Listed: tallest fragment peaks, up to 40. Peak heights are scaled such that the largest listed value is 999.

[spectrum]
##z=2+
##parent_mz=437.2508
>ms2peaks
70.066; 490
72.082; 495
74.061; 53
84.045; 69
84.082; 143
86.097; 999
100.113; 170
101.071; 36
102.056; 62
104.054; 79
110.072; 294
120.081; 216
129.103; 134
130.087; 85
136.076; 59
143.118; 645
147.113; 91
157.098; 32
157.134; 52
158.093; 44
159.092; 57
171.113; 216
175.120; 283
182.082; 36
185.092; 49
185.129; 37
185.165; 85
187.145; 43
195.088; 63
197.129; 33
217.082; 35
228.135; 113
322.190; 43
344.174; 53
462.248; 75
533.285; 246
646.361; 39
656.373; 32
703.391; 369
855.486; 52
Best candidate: GLGLATWR, 99%
PTMs: none; Molecular formula: C40H64N12O10; Calculated monoisotopic mass: 872.4868 Da; Protein match: Acetyltransferase (GNAT) family protein (SRIMR7_06550, A0ABY3YWB4); Location: 119-126; Species: Streptomyces rimosus; Observed mass: 872.487 Da
Ions assigned:
74.061	T immonium
86.097	L/I immonium
143.118	a2
157.134	int(LA-CO)
158.093	y1-NH3
159.092	W immonium
171.113	b2
175.120	y1
185.129	int(LA)
228.135	b3
344.174	y2-NH3
462.248	y3
533.285	y4
703.391	y6

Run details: The sample analysed here came from Streptomyces rimosus subsp. rimosus. Experimental condition: material: cells. Proteins were subjected to digestion with trypsin. Note that the instrument was Q Exactive HF. Fragment m/z values are singly charged equivalents where a charge could be assigned, and as recorded otherwise.